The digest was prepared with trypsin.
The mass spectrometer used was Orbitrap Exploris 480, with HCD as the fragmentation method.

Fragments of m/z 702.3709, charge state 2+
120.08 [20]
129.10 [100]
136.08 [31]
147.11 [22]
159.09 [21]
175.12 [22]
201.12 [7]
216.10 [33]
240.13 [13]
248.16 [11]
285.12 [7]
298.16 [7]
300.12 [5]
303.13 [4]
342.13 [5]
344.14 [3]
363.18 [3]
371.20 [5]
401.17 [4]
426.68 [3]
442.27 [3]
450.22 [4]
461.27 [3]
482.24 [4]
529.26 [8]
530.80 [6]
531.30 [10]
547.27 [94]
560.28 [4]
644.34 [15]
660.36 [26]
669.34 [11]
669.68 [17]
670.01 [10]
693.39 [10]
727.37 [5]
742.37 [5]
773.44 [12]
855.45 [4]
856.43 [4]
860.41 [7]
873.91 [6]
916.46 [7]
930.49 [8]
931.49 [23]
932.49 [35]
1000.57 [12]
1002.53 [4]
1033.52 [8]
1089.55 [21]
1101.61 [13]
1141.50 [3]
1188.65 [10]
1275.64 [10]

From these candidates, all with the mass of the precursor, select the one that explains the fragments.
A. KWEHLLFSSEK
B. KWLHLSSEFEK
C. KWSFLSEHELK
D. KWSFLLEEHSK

Answer D: KWSFLLEEHSK. The matched b and y ions number 5 for A, 3 for B, 6 for C and 8 for D.

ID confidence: 99%
Peak labels: 120.08: F immonium | 129.10: y1-H2O | 147.11: y1 | 159.09: W immonium | 298.16: b2-NH3 | 371.20: y3 | 482.24: y4-H2O | 644.34: b5-H2O | 742.37: y6 | 855.45: y7 | 1002.53: y8 | 1033.52: b8 | 1089.55: y9 | 1275.64: y10